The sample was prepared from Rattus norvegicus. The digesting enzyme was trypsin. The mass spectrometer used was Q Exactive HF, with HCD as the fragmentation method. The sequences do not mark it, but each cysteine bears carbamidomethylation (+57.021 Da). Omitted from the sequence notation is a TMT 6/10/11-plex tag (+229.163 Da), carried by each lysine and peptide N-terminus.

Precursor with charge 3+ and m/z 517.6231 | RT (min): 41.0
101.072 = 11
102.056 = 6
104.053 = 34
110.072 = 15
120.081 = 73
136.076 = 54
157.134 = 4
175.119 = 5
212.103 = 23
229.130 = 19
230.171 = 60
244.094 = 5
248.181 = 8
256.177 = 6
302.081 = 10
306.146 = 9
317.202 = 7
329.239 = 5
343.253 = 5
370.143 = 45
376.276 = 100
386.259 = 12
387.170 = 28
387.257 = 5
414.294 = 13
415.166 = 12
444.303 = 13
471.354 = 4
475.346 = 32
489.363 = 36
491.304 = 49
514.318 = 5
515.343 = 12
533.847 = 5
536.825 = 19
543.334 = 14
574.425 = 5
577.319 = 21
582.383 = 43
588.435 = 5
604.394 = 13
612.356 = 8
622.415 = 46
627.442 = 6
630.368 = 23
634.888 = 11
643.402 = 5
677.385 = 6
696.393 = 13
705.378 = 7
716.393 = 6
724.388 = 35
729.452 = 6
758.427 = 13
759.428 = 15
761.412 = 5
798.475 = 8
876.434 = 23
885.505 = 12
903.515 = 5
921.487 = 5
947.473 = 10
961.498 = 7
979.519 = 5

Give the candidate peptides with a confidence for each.
VVDSMDALDK - very high

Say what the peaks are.
y1 at 376.276, y2 at 491.304, y3 at 604.394, y6 at 921.487, b1 at 329.239, b3 at 543.334, b4 at 630.368, b5 at 761.412, b6 at 876.434, b7 at 947.473, b4-H2O at 612.356, a3 at 515.343, immonium M at 104.053, tag ion at 230.171

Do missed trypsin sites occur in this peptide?
No missed cleavages.

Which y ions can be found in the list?
y1, y2, y3 and y6.